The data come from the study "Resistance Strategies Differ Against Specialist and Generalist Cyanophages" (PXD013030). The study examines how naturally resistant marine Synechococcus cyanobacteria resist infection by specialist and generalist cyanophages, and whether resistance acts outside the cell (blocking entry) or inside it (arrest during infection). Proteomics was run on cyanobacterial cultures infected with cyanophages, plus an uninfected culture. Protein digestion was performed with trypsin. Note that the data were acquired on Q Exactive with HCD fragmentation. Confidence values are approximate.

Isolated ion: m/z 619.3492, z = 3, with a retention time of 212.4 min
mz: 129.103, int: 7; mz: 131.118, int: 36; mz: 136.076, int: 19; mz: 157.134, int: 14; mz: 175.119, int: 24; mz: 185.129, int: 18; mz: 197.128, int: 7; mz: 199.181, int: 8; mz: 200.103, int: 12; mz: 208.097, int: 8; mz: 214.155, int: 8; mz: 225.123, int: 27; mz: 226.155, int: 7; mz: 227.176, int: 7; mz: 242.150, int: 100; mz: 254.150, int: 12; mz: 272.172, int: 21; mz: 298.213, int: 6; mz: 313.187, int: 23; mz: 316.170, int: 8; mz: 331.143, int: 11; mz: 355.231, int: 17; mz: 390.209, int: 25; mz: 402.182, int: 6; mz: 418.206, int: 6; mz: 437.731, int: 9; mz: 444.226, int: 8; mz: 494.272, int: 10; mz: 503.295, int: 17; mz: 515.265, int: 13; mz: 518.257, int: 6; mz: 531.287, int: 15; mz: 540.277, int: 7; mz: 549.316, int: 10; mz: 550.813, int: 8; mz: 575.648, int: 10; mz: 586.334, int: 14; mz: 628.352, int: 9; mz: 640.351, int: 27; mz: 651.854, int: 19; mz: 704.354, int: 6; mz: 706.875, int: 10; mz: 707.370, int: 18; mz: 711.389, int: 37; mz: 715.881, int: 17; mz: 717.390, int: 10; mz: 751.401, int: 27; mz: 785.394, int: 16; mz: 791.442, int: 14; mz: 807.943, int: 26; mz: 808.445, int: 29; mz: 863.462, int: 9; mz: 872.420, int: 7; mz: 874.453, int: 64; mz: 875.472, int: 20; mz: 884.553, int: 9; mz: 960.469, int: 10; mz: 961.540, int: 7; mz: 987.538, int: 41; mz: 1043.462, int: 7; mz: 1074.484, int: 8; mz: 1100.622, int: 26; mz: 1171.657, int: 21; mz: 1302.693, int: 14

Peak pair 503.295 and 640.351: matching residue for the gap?
The gap equals 137.056 and corresponds to histidine (H), which has a residue mass of 137.059.

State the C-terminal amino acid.
R, that is, arginine.

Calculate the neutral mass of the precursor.
Multiplying (m/z − 1.00728) by 3 gives a neutral mass of 1855.026 Da.

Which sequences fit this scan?
LQLAQMALLYAHLGASR
Match probability: 99%

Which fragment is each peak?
{"136.076": "Y immonium", "157.134": "internal-LA-28", "175.119": "y1", "185.129": "internal-LA", "199.181": "internal-LL-28", "200.103": "internal-AQ", "214.155": "a2", "225.123": "b2-17", "227.176": "internal-LL", "242.150": "b2", "298.213": "internal-ALL", "313.187": "internal-QLA", "316.170": "internal-MAL", "331.143": "internal-AQM", "355.231": "b3", "390.209": "y4", "402.182": "internal-AQMA", "437.731": "y8^2", "444.226": "internal-LAQM", "494.272": "y9^2", "503.295": "y5", "550.813": "y10^2", "586.334": "y11^2", "640.351": "y6", "651.854": "y12^2", "706.875": "y13-18^2", "707.370": "y13-17^2", "711.389": "y7", "715.881": "y13^2", "751.401": "y14^2", "807.943": "y15^2", "808.445": "y15^2 M+1", "863.462": "y16-17^2", "874.453": "y8", "987.538": "y9", "1100.622": "y10", "1171.657": "y11", "1302.693": "y12"}